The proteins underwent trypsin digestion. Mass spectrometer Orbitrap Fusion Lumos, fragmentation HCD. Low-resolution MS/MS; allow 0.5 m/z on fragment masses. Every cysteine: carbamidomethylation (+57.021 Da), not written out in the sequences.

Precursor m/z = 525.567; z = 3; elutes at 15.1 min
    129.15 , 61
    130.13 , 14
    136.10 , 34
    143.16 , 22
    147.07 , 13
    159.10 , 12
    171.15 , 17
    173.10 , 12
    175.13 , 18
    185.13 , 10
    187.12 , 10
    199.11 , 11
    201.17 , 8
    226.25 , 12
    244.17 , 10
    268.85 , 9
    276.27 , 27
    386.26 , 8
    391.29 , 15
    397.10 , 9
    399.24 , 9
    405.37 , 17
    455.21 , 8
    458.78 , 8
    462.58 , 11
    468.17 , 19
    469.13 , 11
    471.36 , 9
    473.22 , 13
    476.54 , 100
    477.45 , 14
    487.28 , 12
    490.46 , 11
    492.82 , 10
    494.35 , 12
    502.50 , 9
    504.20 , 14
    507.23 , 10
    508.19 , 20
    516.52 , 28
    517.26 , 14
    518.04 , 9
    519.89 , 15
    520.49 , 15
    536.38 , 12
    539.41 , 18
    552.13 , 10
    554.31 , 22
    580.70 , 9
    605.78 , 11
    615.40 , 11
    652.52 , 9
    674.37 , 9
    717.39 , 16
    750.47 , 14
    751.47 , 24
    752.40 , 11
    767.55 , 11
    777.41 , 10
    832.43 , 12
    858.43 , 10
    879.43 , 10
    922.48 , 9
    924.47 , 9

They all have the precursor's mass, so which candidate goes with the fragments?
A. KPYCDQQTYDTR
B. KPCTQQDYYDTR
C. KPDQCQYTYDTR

Candidate B.

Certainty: 0.99
Peak labels:
136.10	imm Y
276.27	y2
554.31	y4
175.13	y1
717.39	y5
519.89	parent-H2O+++
391.29	y3
832.43	y6
487.28	b4
226.25	b2
615.40	b5
858.43	b7
244.17	b4++
386.26	b3